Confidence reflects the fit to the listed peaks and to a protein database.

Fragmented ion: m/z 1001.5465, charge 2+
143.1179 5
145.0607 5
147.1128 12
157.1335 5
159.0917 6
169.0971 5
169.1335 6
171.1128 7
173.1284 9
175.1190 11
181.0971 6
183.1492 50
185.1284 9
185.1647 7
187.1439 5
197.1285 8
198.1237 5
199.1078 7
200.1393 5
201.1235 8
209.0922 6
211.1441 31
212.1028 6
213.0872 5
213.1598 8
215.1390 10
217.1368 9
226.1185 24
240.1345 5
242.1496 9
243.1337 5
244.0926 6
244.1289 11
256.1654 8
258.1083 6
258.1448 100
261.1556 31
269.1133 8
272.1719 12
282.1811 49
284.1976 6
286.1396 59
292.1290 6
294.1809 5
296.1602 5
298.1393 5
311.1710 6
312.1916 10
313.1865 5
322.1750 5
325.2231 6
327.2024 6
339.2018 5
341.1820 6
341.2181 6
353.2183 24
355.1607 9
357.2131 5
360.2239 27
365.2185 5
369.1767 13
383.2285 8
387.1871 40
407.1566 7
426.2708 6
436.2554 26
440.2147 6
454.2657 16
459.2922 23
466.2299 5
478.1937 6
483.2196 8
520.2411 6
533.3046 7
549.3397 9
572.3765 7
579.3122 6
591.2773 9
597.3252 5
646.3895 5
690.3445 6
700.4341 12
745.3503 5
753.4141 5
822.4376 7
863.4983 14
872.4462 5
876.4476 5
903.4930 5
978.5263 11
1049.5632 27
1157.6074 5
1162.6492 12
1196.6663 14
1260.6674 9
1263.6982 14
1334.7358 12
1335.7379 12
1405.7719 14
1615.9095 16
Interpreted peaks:
* 147.1128 = y1 +K
* 261.1556 = y2 +N
* 360.2239 = y3 +V
* 459.2922 = y4 +V
* 572.3765 = y5 +I
* 700.4341 = y7 +GA
* 863.4983 = y8 +Y
* 978.5263 = y9 +D
* 1049.5632 = y10 +A
* 1162.6492 = y11 +I
* 1263.6982 = y12 +T
* 1334.7358 = y13 +A
* 1405.7719 = y14 +A
* 1615.9095 = y16 +PI
* 286.1396 = b2 +(cam)-DL
* 387.1871 = b3 +T
* 597.3252 = b5 +PI
* 244.1289 = y2-NH3
* 369.1767 = b3-H2O
* 466.2299 = b4-H2O
* 579.3122 = b5-H2O
* 822.4376 = b8-H2O
* 145.0607 = a1
* 258.1448 = a2
* 157.1335 = internal IA-CO
* 171.1128 = internal TP-CO
* 181.0971 = internal TP-H2O
* 183.1492 = internal PI-CO
* 185.1284 = internal IA
* 185.1647 = internal IV-CO
* 187.1439 = internal LT-CO
* 197.1285 = internal LT-H2O
* 199.1078 = internal TP
* 211.1441 = internal PI
* 213.1598 = internal IV
* 215.1390 = internal LT
* 242.1496 = internal GAI
* 256.1654 = internal IAA
* 282.1811 = internal PIA
* 284.1976 = internal AIV
* 292.1290 = internal YGA
* 294.1809 = internal LTP-H2O
* 312.1916 = internal LTP
* 313.1865 = internal VVN
* 341.2181 = internal GAIV
* 353.2183 = internal PIAA
* 357.2131 = internal IAAT
* 383.2285 = internal TPIA
* 407.1566 = internal ADYG
* 426.2708 = internal IVVN
* 454.2657 = internal PIAAT
* 1335.7379 = y13 isotope
Suggested sequence: (cam)-DLTPIAATIADYGAIVVNK
Conf.: 70%
Runners-up: none close
Precursor neutral mass: 2001.078 Da

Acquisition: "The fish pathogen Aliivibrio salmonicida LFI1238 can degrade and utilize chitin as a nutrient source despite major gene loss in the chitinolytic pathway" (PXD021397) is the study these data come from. The sample is from Aliivibrio salmonicida LFI1238. The study tests whether the fish pathogen Aliivibrio salmonicida LFI1238 can degrade and use chitin despite gene decay in its chitinolytic pathway. Proteomics was done on cultures grown on beta-chitin as the sole carbon source, split into supernatant, cell pellet and substrate-bound fractions, to detect the chitinase and lytic polysaccharide monooxygenases. The sample: strain: LFI1238; medium: minimal medium with 1% beta-chitin as sole carbon source; time: mid-exponential phase. Protein digestion was performed with trypsin. Fragmentation: HCD; instrument: Q Exactive.